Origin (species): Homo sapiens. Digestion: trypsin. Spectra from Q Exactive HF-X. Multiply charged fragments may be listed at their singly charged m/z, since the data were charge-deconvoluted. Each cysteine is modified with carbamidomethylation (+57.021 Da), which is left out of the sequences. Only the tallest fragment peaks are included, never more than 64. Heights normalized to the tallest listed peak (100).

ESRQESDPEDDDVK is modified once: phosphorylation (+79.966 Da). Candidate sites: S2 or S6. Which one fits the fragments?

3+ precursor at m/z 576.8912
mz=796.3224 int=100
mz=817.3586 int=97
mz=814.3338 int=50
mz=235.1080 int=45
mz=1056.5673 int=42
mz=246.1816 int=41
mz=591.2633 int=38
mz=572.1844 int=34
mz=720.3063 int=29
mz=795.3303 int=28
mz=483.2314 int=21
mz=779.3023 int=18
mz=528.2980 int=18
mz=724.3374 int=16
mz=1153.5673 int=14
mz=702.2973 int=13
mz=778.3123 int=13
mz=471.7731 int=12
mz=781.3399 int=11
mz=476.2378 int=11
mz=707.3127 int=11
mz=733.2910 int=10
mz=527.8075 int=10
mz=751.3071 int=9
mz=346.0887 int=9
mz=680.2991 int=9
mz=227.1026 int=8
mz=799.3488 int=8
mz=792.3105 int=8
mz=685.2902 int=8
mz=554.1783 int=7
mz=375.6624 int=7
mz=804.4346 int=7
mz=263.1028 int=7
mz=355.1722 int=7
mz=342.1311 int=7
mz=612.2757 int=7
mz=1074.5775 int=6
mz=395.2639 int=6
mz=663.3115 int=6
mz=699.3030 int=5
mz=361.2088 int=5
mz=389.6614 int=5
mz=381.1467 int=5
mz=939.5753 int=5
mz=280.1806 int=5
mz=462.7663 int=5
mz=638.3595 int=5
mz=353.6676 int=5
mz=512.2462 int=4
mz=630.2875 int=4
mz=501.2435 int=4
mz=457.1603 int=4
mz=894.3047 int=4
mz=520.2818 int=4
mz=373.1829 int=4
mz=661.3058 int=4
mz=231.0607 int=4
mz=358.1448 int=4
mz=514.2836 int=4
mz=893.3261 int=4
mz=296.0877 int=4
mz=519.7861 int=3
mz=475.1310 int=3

Fits S6, not S2: b3 at 373.1829, b4 at 501.2435 and b5 at 630.2875. Position of the modification: S6. Written out: ESRQES[+79.9663]DPEDDDVK.

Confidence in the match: 0.99
Fragment matches: y2 246.18, int. DPE 342.13, int. DDD 346.09, b3-H2O 355.17, y3 361.21, b3 373.18, int. DPED 457.16, int. EDDD 475.13, y4 476.24, b4-H2O 483.23, b4 501.24, int. PEDDD 572.18, y5 591.26, b5-H2O 612.28, b5 630.29, b6-H3PO4 699.30, y6-H2O 702.30, y6 720.31, y7-H2O 799.35, b7-H3PO4 814.33, y7 817.36, b7-H2O 894.30